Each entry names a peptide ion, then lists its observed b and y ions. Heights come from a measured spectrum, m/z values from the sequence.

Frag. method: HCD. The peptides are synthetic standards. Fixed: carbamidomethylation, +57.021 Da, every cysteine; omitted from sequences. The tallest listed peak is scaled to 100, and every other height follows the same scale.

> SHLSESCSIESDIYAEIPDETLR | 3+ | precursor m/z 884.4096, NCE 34
175.119	15	y1
213.111	11	b4 2+
225.098	6	b2
288.203	3	y2
338.182	6	b3
365.690	4	y6 2+
389.251	4	y3
425.214	4	b4
518.293	20	y4
554.257	4	b5
565.743	3	b10 2+
633.320	6	y5
666.772	4	b12 2+
730.373	100	y6
801.320	3	b7
843.457	24	y7
888.352	11	b8
972.500	25	y8
1001.436	10	b9
1043.537	32	y9
1130.478	8	b10
1206.600	26	y10
1319.684	6	y11
1332.537	27	b12
1445.621	13	b13
1808.764	3	b16

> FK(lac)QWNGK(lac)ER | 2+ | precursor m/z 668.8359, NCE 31
175.119	17	y1
304.162	8	y2
338.175	1	y5 2+
348.192	100	b2
388.690	1	b5 2+
476.250	12	b3
504.278	2	y3
561.299	12	y4
581.780	1	b8 2+
662.330	2	b4
675.342	22	y5
861.421	45	y6
989.480	69	y7
1033.510	1	b7
1189.596	3	y8

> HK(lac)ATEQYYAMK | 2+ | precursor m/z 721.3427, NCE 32
147.113	75	y1
278.153	39	y2
320.158	13	b5 2+
338.182	100	b2
349.190	27	y3
384.188	3	b6 2+
402.191	5	y6 2+
465.719	19	b7 2+
510.267	9	b4
512.254	28	y4
517.237	2	y8 2+
547.251	16	b8 2+
639.310	18	b5
652.813	1	y10 2+
675.317	7	y5
767.368	35	b6
803.376	19	y6
930.432	25	b7
932.418	14	y7
1033.466	7	y8
1093.495	18	b8
1104.503	62	y9
1164.532	14	b9
1295.573	1	b10
1304.619	19	y10

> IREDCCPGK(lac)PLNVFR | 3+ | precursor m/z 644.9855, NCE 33
175.119	8	y1
270.192	1	b2
322.187	2	y2
373.221	8	y6 2+
399.235	1	b3
421.256	2	y3
473.279	1	y7 2+
514.262	7	b4
535.299	9	y4
550.317	3	y9 2+
643.287	1	b10 2+
648.383	6	y5
745.436	100	y6
945.552	4	y7
1002.573	4	y8
1099.626	6	y9

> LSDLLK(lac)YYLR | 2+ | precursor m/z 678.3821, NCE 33
175.119	22	y1
201.123	21	b2
288.203	13	y2
316.150	62	b3
407.727	2	y5 2+
429.234	16	b4
451.266	19	y3
464.269	4	y6 2+
520.811	1	y7 2+
542.318	5	b5
614.330	57	y4
742.435	1	b6
814.446	100	y5
927.530	80	y6
1040.614	29	y7
1155.641	49	y8
1242.673	40	y9

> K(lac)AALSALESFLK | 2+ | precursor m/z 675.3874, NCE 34
147.113	17	y1
260.197	13	y2
272.160	46	b2
343.198	100	b3
407.265	9	y3
456.282	7	b4
494.297	21	y4
623.340	13	y5
727.435	2	b7
736.424	12	y6
807.461	14	y7
894.493	49	y8
1007.577	32	y9
1078.614	64	y10
1149.651	19	y11

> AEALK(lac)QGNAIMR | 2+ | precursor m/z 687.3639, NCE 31
175.119	21	y1
201.087	64	b2
272.124	77	b3
306.159	16	y2
419.243	7	y3
478.246	3	b9 2+
490.281	10	y4
495.263	16	y8 2+
551.805	9	y9 2+
585.324	5	b5
587.324	1	y10 2+
600.308	1	b11 2+
604.324	6	y5
661.345	63	y6
713.383	3	b6
789.404	100	y7
955.484	2	b9
989.520	54	y8
1102.604	13	y9
1173.641	15	y10

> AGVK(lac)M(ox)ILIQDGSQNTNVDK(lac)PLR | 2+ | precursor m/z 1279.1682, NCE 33
175.119	23	y1
228.134	8	b3
385.256	64	y3
428.250	23	b4
575.286	44	b5
585.372	100	y4
688.370	45	b6
700.399	26	y5
799.467	10	y6
801.454	32	b7
913.510	15	y7
914.538	13	b8
1014.558	17	y8
1128.601	21	y9
1256.659	12	y10
1343.691	14	y11
1400.713	67	y12
1515.740	46	y13
1643.798	65	y14
1644.826	52	b15
1756.882	42	y15
1758.869	12	b16
1869.966	26	y16
1983.051	6	y17

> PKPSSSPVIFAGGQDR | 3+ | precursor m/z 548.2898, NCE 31
175.119	27	y1
226.155	21	b2
238.117	1	y4 2+
266.627	1	y5 2+
290.146	2	y2
292.656	1	b6 2+
302.146	2	y6 2+
323.208	3	b3
341.182	17	b7 2+
375.680	3	y7 2+
390.716	9	b8 2+
410.240	1	b4
447.258	6	b9 2+
475.226	19	y4
520.792	2	b10 2+
532.247	100	y5
584.304	11	b6
603.284	76	y6
677.362	1	b14 2+
681.357	1	b7
709.357	4	y14 2+
734.875	1	b15 2+
750.353	72	y7
773.405	1	y15 2+
780.425	45	b8
863.437	23	y8
893.509	27	b9
962.505	2	y9
1040.578	3	b10
1059.558	1	y10
1146.590	1	y11
1233.622	1	y12
1320.654	1	y13